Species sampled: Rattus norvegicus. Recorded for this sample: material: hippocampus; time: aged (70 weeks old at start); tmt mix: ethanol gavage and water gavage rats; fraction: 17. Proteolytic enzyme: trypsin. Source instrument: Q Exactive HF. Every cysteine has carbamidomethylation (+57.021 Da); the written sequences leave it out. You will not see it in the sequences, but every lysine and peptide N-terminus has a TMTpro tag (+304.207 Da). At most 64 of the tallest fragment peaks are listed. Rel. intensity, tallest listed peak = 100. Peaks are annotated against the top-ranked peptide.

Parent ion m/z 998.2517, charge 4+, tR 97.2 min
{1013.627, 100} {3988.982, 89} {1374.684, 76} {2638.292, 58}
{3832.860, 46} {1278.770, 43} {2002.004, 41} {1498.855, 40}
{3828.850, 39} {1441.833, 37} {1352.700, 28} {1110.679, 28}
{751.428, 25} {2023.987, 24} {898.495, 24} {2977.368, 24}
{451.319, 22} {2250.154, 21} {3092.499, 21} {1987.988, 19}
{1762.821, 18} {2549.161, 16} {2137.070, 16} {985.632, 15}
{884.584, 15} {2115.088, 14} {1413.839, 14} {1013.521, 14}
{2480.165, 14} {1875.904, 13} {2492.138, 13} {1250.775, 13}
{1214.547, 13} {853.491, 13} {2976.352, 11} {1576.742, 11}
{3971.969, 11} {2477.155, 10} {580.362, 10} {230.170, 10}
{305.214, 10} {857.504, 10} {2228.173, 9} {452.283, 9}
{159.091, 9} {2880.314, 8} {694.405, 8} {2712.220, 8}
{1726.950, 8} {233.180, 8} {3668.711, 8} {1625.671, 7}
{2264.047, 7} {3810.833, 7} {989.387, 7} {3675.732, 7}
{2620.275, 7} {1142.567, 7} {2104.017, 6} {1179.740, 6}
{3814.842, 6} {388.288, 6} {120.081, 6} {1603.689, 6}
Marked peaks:
m/z 120.081: imm F
m/z 159.091: imm W
m/z 305.214: tag ion
m/z 451.319: y1
m/z 452.283: b1
m/z 580.362: y2
m/z 694.405: y3
m/z 751.428: y4
m/z 884.584: b2
m/z 898.495: y5
m/z 985.632: a3
m/z 1013.521: y6
m/z 1013.627: b3
m/z 1110.679: b4
m/z 1142.567: y7
m/z 1250.775: a6
m/z 1278.770: b6
m/z 1352.700: y9
m/z 1413.839: a7
m/z 1441.833: b7
m/z 1498.855: b8
m/z 1576.742: y11
m/z 1726.950: b10
m/z 1762.821: y12
m/z 1875.904: y13
m/z 2002.004: b12
m/z 2104.017: y15
m/z 2115.088: b13
m/z 2228.173: b14
m/z 2264.047: y16
m/z 2492.138: y18
m/z 2549.161: y19
m/z 2620.275: b17-H2O
m/z 2638.292: b17
m/z 2712.220: y20
m/z 2880.314: y22
m/z 2977.368: y23
m/z 3092.499: b21
Peptide: FKEPPAYGPMCDILWSDPLEDFGNEK with a sodium ion in place of a proton (+21.982 Da) (unlocalised) [0.90]
Species: Rattus norvegicus